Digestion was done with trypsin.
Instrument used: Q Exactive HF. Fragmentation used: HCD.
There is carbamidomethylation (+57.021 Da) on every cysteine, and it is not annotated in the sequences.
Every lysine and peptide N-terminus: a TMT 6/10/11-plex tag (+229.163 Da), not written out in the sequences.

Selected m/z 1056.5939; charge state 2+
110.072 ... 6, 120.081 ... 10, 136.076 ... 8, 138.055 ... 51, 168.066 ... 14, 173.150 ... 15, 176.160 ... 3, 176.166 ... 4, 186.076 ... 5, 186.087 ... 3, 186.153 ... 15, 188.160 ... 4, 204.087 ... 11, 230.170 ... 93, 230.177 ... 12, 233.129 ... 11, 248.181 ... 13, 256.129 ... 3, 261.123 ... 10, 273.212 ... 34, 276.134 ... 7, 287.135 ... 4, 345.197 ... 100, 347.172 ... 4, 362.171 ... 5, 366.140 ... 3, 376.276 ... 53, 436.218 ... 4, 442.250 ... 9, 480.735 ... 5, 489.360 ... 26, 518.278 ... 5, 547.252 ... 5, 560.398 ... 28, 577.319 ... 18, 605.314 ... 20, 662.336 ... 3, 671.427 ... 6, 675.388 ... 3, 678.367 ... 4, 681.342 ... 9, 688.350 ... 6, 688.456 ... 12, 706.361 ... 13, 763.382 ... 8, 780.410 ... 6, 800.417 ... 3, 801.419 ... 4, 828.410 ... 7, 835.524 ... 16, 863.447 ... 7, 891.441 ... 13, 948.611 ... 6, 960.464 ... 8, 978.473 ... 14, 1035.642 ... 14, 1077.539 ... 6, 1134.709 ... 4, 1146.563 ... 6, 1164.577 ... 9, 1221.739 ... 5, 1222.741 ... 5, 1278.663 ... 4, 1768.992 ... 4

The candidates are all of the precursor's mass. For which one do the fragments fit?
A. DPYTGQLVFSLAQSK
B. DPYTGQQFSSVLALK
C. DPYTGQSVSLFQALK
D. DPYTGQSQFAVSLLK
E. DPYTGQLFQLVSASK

Option C: DPYTGQSVSLFQALK.

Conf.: 99%
Peak assignments: 120.081: immonium F; 136.076: immonium Y; 186.087: int GQ; 230.170: tag ion; 233.129: int PY-CO; 261.123: int PY; 276.134: int FQ; 287.135: int TGQ; 345.197: b(1); 347.172: int FQA; 362.171: int PYT; 376.276: y(1); 442.250: b(2); 489.360: y(2); 547.252: int PYTGQ; 560.398: y(3); 577.319: a(3); 605.314: b(3); 671.427: y(4)-NH3; 678.367: a(4); 688.350: b(4)-H2O; 688.456: y(4); 706.361: b(4); 763.382: b(5); 835.524: y(5); 863.447: a(6); 891.441: b(6); 948.611: y(6); 960.464: b(7)-H2O; 978.473: b(7); 1035.642: y(7); 1077.539: b(8); 1134.709: y(8); 1146.563: b(9)-H2O; 1164.577: b(9); 1221.739: y(9); 1222.741: y(9) isotope